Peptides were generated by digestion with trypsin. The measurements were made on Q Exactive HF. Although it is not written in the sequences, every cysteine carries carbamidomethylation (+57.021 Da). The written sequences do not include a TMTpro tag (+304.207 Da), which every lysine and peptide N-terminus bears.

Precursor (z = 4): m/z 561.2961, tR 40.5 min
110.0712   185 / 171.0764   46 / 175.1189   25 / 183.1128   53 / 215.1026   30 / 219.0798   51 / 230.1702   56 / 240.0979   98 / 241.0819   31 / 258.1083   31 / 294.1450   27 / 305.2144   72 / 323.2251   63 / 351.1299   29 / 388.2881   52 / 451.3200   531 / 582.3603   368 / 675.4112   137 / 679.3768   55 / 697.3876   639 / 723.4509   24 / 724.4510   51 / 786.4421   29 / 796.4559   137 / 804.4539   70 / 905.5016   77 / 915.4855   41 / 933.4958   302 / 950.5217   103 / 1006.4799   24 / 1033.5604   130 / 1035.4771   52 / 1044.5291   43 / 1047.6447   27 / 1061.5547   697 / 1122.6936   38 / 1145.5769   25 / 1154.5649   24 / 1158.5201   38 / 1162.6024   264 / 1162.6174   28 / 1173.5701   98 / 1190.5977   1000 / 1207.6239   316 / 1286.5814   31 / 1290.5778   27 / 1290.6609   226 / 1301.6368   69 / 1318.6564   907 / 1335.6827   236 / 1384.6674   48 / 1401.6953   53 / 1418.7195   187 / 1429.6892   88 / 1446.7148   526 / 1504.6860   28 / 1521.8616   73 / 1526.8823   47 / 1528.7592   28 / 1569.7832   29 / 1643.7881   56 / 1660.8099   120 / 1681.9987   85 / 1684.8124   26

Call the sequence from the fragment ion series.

Converting the precursor at m/z 561.2961 (4+) to neutral mass gives 2241.155 Da.

y ions in order from the C-terminus, measured from water plus a proton (19.018):
y1 451.3200: +432.3022 = K(+304.21)
y2 582.3603: +131.0403 = M
y3 697.3876: +115.0273 = D
y4 796.4559: +99.0683 = V
Delta mass, final y ion to intact peptide (MH+): 1445.71 = residues left unassigned

Reading the b ions from the N-terminus, with a proton (1.007) as the start:
b? 675.4112: +674.4039 = residues left unassigned
b? 804.4539: +129.0427 = E
b? 933.4958: +129.0419 = E
b? 1061.5547: +128.0589 = Q
b? 1190.5977: +129.0430 = E
b? 1318.6564: +128.0587 = Q
b? 1446.7148: +128.0584 = Q
b? 1660.8099: +214.0951 = a gap that could be D + V
From the final b ion to the whole peptide (MH+ minus water): 563.34 = a gap that could be K(+304.21) + M

These singly charged ions give only part of the sequence: <674.4039>EEQEQQVDMK.

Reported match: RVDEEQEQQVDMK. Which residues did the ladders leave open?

Gap 674.4039 -> (tmtpro)-RVD (674.404)
Whole peptide: calculated 2241.156 Da, measured 2241.155.

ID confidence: 0.99
Annotation: {"451.3200": "y_1", "582.3603": "y_2", "697.3876": "y_3", "796.4559": "y_4", "675.4112": "b_3", "804.4539": "b_4", "933.4958": "b_5", "1061.5547": "b_6", "1190.5977": "b_7", "1318.6564": "b_8", "1446.7148": "b_9", "1660.8099": "b_11", "679.3768": "y_3-18", "786.4421": "b_4-18", "915.4855": "b_5-18", "1044.5291": "b_6-17", "1173.5701": "b_7-17", "1301.6368": "b_8-17", "1429.6892": "b_9-17", "1528.7592": "b_10-17", "1643.7881": "b_11-17", "905.5016": "a_5", "1033.5604": "a_6", "1162.6024": "a_7", "1290.6609": "a_8", "1418.7195": "a_9", "215.1026": "int. VD", "240.0979": "int. EQ-18", "258.1083": "int. EQ", "305.2144": "whole tag"}